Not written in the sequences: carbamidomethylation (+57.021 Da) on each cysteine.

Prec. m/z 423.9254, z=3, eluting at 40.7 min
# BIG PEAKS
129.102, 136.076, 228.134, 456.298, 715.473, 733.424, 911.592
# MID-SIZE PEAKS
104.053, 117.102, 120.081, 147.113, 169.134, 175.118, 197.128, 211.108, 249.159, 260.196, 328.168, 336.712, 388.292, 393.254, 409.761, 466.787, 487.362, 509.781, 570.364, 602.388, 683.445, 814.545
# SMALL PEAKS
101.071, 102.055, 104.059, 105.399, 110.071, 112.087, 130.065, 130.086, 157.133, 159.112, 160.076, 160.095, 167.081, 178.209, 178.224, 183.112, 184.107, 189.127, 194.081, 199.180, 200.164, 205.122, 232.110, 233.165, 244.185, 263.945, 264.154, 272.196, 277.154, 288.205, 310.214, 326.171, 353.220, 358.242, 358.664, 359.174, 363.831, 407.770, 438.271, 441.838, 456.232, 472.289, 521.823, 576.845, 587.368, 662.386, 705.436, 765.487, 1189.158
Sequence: VQMPVLDVKLK (confident, 99%)
PTMs: none
Formula: C58H104N14O15S
Precursor mass error: +1.4 ppm
Intensity explained: 46%
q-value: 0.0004
Stretches of unproven order: V1-Q2
Annotation:
101.071	imm. Q
104.053	imm. M
129.102	y1-H2O
130.086	y1-NH3
147.113	y1
211.108	b2-NH3
228.134	b2
244.185	y4²⁺
260.196	y2
310.214	internal PVL
328.168	internal MPV
358.242	y6²⁺
359.174	b3
388.292	y3
407.770	y7²⁺
456.232	b4
456.298	y8²⁺
487.362	y4
521.823	y9²⁺
576.845	y10-H2O²⁺
602.388	y5
715.473	y6
814.545	y7
911.592	y8

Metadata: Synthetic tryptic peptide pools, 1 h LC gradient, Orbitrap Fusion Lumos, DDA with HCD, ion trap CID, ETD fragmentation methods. Ions fragmented via HCD. Material: synthetic peptides.